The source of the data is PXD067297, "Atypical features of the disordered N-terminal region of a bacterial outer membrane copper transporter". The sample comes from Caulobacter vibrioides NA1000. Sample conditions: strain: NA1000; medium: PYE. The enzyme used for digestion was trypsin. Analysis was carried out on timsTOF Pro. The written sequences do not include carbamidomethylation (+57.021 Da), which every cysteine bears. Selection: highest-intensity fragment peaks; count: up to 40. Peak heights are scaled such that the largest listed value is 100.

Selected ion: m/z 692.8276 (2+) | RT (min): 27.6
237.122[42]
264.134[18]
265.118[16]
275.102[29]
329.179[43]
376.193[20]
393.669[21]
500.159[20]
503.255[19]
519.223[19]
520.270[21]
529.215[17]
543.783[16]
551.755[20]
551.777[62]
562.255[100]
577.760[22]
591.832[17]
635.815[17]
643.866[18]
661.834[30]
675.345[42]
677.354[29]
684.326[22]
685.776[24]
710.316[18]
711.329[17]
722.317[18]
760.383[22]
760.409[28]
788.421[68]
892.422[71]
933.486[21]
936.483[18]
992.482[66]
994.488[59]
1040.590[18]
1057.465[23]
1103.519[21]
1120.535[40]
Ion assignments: 237.122 (a2); 265.118 (b2); 376.193 (y3); 562.255 (y5); 675.345 (y6); 684.326 (precursor-NH3^2); 710.316 (b6); 788.421 (y7); 992.482 (y9); 1103.519 (y10-NH3); 1120.535 (y10)
What it could be:
1. TYQGM[Oxidation]IIGENSR - 0.99
Molecular formula: C57H93N17O21S
Theoretical neutral mass: 1383.6453 Da
Precursor mass error: -3.3 ppm
Matched intensity: 38%
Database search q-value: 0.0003
Species: Caulobacter vibrioides
Precursor neutral mass: 1383.641 Da
Stretches of unproven order: T1-Y2, G4-M5, G8-E9, N10-R12